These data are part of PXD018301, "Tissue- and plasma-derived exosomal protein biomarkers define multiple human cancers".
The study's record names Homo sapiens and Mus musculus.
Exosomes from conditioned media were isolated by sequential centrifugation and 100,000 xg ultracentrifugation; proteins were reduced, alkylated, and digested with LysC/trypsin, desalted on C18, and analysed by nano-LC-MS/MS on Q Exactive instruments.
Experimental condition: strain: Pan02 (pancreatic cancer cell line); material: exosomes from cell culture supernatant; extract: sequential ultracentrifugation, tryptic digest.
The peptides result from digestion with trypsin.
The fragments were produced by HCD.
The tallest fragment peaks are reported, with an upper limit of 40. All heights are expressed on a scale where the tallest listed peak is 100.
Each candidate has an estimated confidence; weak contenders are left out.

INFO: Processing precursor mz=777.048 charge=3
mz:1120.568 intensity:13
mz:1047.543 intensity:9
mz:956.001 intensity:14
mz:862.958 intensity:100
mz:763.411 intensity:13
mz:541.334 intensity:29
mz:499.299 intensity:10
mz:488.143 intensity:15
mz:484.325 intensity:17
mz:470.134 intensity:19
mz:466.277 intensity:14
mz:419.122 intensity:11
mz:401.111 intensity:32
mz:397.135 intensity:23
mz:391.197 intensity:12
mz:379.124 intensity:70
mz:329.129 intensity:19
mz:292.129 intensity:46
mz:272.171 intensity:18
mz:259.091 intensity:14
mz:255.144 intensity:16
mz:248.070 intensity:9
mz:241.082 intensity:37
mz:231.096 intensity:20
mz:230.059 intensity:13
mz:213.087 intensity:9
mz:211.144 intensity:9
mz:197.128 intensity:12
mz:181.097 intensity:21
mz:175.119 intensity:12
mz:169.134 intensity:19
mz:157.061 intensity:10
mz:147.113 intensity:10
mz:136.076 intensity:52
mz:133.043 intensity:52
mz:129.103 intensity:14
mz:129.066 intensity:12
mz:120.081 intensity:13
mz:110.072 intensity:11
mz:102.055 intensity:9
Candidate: EEC(+57.02)SVPVC(+57.02)GQDRVTVEVIPR, 90%
Explained intensity: 43%
Backbone bonds with an ion: 6 of 19
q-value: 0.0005
Protein's organism: Bos taurus
Measured neutral mass: 2328.122 Da
Annotated peaks:
- 102.055: a1+
- 133.043: imm. C(cam)
- 175.119: y1+
- 231.096: a2+
- 241.082: b2-H2O+
- 255.144: y2-NH3+
- 259.091: b2+
- 272.171: y2+
- 401.111: b3-H2O+
- 419.122: b3+
- 484.325: y4+
- 488.143: b4-H2O+
- 862.958: y15++
- 956.001: y17++